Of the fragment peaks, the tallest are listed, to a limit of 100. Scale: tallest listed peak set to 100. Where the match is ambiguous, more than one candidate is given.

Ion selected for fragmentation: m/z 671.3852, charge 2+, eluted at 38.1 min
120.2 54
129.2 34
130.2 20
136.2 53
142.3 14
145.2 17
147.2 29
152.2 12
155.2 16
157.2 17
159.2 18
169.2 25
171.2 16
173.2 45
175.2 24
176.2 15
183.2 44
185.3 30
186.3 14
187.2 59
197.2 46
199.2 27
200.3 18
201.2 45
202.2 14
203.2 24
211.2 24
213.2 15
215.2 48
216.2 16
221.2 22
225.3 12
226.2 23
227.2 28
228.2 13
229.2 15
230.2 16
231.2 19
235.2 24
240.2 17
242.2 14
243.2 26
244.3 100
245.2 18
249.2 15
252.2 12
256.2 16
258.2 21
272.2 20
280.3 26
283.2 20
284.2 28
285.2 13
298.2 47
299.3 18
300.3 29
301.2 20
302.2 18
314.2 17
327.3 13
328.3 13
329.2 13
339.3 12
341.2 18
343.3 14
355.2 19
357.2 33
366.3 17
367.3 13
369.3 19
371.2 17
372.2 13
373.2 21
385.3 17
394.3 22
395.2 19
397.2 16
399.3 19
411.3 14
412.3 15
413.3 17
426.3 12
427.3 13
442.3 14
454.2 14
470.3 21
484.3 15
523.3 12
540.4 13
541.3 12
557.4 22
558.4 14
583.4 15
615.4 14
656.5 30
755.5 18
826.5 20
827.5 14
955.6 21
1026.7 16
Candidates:
- LTTAEAVVAELPK, probability 0.99
Mods: none
Formula: C60H104N14O20
Calculated mass: 1340.7551 Da
Error: +0.5 ppm
Matched intensity: 29%
Bonds covered: 10 of 12
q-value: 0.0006
Protein: Heat shock protein 60A (409384, A0A7M7R753)
Observed mass: 1340.756 Da
Order taken from the database: L1-T2, A9-E10
Labelled peaks: y1-H2O = 129.2, y1 = 147.2, a2 = 187.2, b2-H2O = 197.2, b2 = 215.2, y2-H2O = 226.2, y2-NH3 = 227.2, y2 = 244.3, b3-H2O = 298.2, y3-H2O = 339.3, y3 = 357.2, b4-H2O = 369.3, y5-NH3 = 540.4, y5 = 557.4, y6 = 656.5, y7 = 755.5, y8 = 826.5, y8 13C = 827.5, y9 = 955.6, y10 = 1026.7

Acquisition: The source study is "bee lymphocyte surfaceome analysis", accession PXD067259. The sample is from Apis mellifera. Sample conditions: material: hemocytes; extract: cell-surface tryptic shaving peptides. enzyme=trypsin. These are HCD spectra acquired on Orbitrap Exploris 240. Fragment tolerance: 0.5 m/z.